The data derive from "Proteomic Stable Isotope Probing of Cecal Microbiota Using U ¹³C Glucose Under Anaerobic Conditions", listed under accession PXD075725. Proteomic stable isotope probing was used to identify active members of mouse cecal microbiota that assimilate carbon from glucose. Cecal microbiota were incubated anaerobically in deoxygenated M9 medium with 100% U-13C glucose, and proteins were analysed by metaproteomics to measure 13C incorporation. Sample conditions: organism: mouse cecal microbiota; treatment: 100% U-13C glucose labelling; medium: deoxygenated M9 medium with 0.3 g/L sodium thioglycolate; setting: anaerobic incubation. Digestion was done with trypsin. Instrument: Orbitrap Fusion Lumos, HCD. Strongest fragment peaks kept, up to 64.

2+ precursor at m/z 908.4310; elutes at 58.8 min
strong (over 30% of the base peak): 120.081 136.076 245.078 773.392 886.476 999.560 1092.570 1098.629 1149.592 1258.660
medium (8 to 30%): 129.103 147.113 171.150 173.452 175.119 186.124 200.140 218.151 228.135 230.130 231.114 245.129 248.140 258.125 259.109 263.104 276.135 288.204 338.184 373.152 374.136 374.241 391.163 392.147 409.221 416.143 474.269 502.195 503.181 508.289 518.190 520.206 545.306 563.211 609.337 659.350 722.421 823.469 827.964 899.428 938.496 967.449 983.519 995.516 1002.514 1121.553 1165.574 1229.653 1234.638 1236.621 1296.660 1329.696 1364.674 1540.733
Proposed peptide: QFDEFGPGDTITVAYR (99%)
PTMs: none | Theoretical neutral mass: 1814.8475 Da | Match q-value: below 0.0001 | Precursor neutral mass: 1814.847 Da
What each peak is: y1 at 175.119; y2 at 338.184; y3 at 409.221; y4 at 508.289; y5 at 609.337; y6 at 722.421; y7 at 823.469; y8 at 938.496; y9 at 995.516; y10 at 1092.570; y11 at 1149.592; y12 at 1296.660; y14 at 1540.733; b2 at 276.135; b3 at 391.163; b4 at 520.206; b2-H2O at 258.125; b2-NH3 at 259.109; b3-H2O at 373.152; b3-NH3 at 374.136; b4-H2O at 502.195; b4-NH3 at 503.181; a2 at 248.140; p-H2O²⁺ at 899.428; int. DE at 245.078; int. FD at 263.104; int. FDE at 392.147; F immonium at 120.081; Y immonium at 136.076